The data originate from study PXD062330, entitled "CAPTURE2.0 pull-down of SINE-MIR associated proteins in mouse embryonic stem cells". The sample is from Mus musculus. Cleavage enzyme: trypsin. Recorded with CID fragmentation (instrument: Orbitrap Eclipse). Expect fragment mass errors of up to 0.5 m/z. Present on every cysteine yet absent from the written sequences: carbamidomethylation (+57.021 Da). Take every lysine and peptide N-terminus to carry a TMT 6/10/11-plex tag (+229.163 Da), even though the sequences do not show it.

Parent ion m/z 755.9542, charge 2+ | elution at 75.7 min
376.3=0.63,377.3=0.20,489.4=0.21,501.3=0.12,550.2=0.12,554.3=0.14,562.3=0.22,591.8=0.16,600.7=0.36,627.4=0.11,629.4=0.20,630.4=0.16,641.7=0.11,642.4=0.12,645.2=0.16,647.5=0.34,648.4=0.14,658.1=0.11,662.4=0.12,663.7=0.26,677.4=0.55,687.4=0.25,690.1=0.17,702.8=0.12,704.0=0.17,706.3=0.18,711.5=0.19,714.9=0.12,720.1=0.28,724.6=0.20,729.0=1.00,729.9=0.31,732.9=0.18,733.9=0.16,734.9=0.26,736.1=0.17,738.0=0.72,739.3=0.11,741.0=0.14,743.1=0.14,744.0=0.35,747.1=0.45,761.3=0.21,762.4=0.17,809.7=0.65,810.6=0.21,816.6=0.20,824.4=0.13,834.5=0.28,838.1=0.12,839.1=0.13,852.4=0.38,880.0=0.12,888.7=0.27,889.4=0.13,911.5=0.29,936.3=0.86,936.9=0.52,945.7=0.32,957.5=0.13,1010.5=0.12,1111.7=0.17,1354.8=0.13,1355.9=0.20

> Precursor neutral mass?
The calculation (m/z − 1.00728) × 2 returns 1509.894 Da.

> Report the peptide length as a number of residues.
Length: 10 residues.

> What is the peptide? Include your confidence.
GLTVSFPFGK
Confidence: 0.99

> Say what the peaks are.
y1 376.3, y1 isotope 377.3, b3 501.3, y3-H2O 562.3, y4 677.4, b5 687.4, prec-H2O 2+ 747.1, y5 824.4, b6 834.5, y6 911.5, y7 1010.5, y8 1111.7

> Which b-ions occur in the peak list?
b3, b5 and b6.

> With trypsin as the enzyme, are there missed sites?
None present.

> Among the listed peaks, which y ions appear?
y1, y4, y5, y6, y7 and y8.

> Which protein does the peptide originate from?
Protein RRP5 homolog (Pdcd11, Q6NS46), residues 1256 to 1265.